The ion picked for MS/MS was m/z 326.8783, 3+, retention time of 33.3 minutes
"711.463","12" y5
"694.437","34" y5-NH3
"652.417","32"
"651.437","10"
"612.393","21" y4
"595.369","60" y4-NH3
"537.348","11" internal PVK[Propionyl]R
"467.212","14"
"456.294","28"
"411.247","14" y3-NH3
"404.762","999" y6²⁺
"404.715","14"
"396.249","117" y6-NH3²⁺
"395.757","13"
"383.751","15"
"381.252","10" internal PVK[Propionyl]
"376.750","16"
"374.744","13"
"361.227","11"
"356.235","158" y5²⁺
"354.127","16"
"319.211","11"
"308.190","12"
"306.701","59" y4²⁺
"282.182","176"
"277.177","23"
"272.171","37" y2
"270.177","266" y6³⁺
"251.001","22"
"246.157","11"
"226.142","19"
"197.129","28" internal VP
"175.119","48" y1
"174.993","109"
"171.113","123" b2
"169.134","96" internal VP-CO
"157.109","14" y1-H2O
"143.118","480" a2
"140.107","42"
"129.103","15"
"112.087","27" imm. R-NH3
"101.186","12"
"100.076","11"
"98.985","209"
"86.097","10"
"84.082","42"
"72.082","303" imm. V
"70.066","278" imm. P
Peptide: AVPVK[Propionyl]RPR
Est. probability: 90%
Other contenders: n/a
Chemical formula: C44H79N15O10 | Calculated mass: 977.6134 Da | Precursor mass error: -0.4 ppm | Matched intensity: 78% | Protein: RNA-binding protein Raly (RALY, Q9UKM9) | Position in protein: 142-149 | Neutral mass: 977.613 Da

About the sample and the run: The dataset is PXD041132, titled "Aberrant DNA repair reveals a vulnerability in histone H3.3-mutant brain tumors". Source species: Homo sapiens. Sample conditions: strain: U2OS; material: cells (histone gel bands from total extract). Protease for the digest: trypsin. Instrument: Q Exactive HF, HCD.